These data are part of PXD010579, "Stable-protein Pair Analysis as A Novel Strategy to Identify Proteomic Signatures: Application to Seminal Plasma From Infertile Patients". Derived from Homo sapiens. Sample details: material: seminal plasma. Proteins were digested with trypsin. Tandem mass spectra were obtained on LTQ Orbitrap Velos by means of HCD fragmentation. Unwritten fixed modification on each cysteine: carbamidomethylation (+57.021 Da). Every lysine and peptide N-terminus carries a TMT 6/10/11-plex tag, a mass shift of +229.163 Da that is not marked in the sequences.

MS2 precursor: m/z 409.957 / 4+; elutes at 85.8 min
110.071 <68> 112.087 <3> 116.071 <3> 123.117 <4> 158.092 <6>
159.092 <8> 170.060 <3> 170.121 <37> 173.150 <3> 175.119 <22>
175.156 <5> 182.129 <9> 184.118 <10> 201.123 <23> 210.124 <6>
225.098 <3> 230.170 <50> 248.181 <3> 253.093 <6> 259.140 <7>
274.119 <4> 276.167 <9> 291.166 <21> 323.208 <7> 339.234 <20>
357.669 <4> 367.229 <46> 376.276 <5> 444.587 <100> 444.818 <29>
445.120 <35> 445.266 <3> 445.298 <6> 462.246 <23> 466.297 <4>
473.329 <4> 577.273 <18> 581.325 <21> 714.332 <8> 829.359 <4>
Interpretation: HVDINDHDWTR
Match probability: 99%
Not ruled out: -
Mods: only the fixed ones
Molecular formula: C68[13C]4H106N21[15N]O22
Matched intensity: 55%
Backbone bonds with an ion: 9 of 10
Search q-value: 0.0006
From protein: Semenogelin-2 (SEMG2, Q02383)
Protein positions: 70-80
Organism: Homo sapiens
Cleavage: one end was not made by the enzyme
Stretches of unproven order: I4-N5
Ions assigned: 110.071 is imm H, 112.087 is imm R-NH3, 158.092 is y1-NH3+, 159.092 is imm W, 175.119 is y1+, 184.118 is b1++, 225.098 is internal DH-CO, 230.170 is intact tag, 253.093 is internal DH, 259.140 is y2-NH3+, 276.167 is y2+, 291.166 is b3++, 339.234 is a1+, 357.669 is y5++, 367.229 is b1+, 462.246 is y3+, 466.297 is b2+, 577.273 is y4+, 581.325 is b3+, 714.332 is y5+, 829.359 is y6+